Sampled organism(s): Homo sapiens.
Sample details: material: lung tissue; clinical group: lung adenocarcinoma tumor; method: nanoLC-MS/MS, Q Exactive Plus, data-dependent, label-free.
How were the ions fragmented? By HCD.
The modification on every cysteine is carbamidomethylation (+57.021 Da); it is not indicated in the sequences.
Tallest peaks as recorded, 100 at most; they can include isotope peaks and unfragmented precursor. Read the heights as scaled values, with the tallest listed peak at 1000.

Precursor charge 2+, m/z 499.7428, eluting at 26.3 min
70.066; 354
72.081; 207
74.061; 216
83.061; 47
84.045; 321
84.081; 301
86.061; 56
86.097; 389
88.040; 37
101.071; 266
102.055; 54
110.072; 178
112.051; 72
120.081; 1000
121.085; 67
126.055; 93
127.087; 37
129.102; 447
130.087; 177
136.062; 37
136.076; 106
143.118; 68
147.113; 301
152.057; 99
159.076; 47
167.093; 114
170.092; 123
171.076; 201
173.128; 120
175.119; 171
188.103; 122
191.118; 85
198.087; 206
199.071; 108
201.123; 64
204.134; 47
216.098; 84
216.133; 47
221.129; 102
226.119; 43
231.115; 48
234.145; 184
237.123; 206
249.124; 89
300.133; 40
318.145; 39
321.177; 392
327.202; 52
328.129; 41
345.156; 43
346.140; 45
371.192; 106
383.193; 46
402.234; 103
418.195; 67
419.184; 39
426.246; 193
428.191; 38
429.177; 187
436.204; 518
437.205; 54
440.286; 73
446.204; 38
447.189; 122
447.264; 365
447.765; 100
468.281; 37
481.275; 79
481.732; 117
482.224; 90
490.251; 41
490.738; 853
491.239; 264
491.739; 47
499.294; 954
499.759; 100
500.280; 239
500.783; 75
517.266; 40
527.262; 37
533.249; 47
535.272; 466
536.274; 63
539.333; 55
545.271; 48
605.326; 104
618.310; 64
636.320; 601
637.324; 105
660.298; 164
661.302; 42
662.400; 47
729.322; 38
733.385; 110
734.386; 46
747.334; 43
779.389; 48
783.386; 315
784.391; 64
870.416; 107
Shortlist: {"QSFTVDSSK": 0.99}
Modifications: none
Formula: C42H67N11O17
Protein: Filamin-B (FLNB, O75369)
Taxon: Homo sapiens
Precursor neutral mass: 997.471 Da
Residues the ladder does not order: none
Ions assigned: imm. V at 72.08; imm. T at 74.06; imm. Q-NH3 at 84.05; imm. K-NH3 at 84.08; imm. D at 88.04; a1 at 101.07; imm. F at 120.08; imm. F isotope at 121.09; y1-H2O at 129.10; y1-NH3 at 130.09; y1 at 147.11; internal-TV-CO at 173.13; a2 at 188.10; b2-H2O at 198.09; b2-NH3 at 199.07; internal-TV at 201.12; b2 at 216.10; y2-H2O at 216.13; internal-FT-CO at 221.13; internal-FT-H2O at 231.12; y2 at 234.15; internal-FT at 249.12; y3 at 321.18; b3-H2O at 345.16; b3-NH3 at 346.14; y7-H2O++ at 383.19; y4-H2O at 418.20; y4 at 436.20; y4 isotope at 437.21; b4-H2O at 446.20; b4-NH3 at 447.19; precursor-H2O++ at 490.74; precursor-H2O++ isotope at 491.24; precursor-H2O++ 2nd isotope at 491.74; y5-H2O at 517.27; y5 at 535.27; y5 isotope at 536.27; b5-H2O at 545.27; y6-H2O at 618.31; y6 at 636.32; y6 isotope at 637.32; b6-H2O at 660.30; b6-H2O isotope at 661.30; b7-H2O at 747.33; y7 at 783.39; y7 isotope at 784.39; y8 at 870.42